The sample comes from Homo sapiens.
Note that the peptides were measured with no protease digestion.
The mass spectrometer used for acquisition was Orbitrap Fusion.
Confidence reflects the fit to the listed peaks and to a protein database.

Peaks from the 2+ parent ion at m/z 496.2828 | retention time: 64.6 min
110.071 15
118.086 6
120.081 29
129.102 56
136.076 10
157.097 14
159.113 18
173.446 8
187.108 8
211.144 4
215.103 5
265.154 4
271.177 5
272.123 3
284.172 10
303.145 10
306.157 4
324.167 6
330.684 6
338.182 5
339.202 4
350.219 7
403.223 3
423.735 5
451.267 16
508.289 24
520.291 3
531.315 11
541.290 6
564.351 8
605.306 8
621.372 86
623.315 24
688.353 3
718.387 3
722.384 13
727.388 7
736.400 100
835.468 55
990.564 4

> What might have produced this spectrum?
#1 GVVDGIYRL	0.99

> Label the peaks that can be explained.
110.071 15 none
118.086 6 none
120.081 29 none
129.102 56 a2
136.076 10 imm. Y
157.097 14 b2
159.113 18 none
173.446 8 none
187.108 8 internal VD-CO
211.144 4 none
215.103 5 internal VD
265.154 4 none
271.177 5 y2-NH3
272.123 3 internal VDG
284.172 10 none
303.145 10 none
306.157 4 none
324.167 6 none
330.684 6 none
338.182 5 none
339.202 4 none
350.219 7 none
403.223 3 none
423.735 5 none
451.267 16 y3
508.289 24 none
520.291 3 none
531.315 11 none
541.290 6 none
564.351 8 y4
605.306 8 none
621.372 86 y5
623.315 24 none
688.353 3 none
718.387 3 y6-H2O
722.384 13 none
727.388 7 none
736.400 100 y6
835.468 55 y7
990.564 4 none

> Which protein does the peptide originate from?
Rho GTPase-activating protein 30 (ARHGAP30, Q7Z6I6), residues 48 to 56 (shared; other genes: 1).